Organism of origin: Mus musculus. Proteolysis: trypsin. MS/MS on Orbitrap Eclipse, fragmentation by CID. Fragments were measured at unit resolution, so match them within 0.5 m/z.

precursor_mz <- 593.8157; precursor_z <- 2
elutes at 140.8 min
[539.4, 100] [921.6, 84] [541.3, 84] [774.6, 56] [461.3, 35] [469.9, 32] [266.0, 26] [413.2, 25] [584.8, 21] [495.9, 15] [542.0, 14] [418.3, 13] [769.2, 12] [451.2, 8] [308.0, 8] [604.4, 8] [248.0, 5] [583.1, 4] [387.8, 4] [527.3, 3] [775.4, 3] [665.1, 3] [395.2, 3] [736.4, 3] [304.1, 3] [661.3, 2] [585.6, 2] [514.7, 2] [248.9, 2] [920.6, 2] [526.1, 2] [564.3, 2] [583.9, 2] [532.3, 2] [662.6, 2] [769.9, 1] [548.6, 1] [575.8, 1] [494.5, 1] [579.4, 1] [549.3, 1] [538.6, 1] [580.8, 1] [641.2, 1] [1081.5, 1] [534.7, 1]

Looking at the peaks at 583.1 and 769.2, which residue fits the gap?
The gap amounts to 186.1; the matching residue is tryptophan (W) at residue mass 186.1.

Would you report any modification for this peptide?
Yes, specifically a TMTpro tag on the N-terminus and carbamidomethylation on C6.

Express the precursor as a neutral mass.
1185.617 Da, found by subtracting 1.00728 from the m/z and multiplying the difference by 2.

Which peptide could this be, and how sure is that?
#1 [TMTpro]-LWGLFC[Carbamidomethyl]S, almost certain, 99%

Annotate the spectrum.
248.0 -> y2-H2O | 266.0 -> y2 | 395.2 -> y3-H2O | 413.2 -> y3 | 418.3 -> b1 | 583.1 -> y5 | 584.8 -> p-H2O^2 | 604.4 -> b2 | 661.3 -> b3 | 769.2 -> y6 | 774.6 -> b4 | 775.4 -> b4 iso1 | 921.6 -> b5